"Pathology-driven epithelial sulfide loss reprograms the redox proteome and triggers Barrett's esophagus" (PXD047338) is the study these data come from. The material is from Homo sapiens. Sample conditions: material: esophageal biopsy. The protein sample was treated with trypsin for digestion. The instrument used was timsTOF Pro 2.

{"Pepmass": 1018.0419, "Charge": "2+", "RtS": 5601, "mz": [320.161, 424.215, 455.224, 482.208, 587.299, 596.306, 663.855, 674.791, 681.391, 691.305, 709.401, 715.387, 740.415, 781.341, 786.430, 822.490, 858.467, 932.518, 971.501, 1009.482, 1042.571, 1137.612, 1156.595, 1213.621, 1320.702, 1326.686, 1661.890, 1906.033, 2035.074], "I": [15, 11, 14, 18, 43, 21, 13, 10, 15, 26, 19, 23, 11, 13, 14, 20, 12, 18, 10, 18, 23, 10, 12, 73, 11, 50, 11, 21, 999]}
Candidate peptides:
1) ATFYLLIGNANAAKPDLDK (0.99)
PTMs: none | Formula: C93H147N23O28 | Error: -4.6 ppm | Matched intensity: 87% | Cleavages seen: 10 of 18 | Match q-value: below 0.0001 | Source protein: Mitochondrial import receptor subunit TOM70 (TOMM70, O94826) | Position in protein: 336-354 | Neutral mass: 2034.069 Da | Residues whose order the peaks leave open: A1-F3, Y4-L5, N11-A12, P15-K19
Fragment ions:
320.161 → b3
587.299 → y5
596.306 → b5
663.855 → y13^2
709.401 → b6
715.387 → y6
786.430 → y7
822.490 → b7
858.467 → y16^2
971.501 → y9
1042.571 → y10
1156.595 → y11
1213.621 → y12
1320.702 → b13
1326.686 → y13
2035.074 → precursor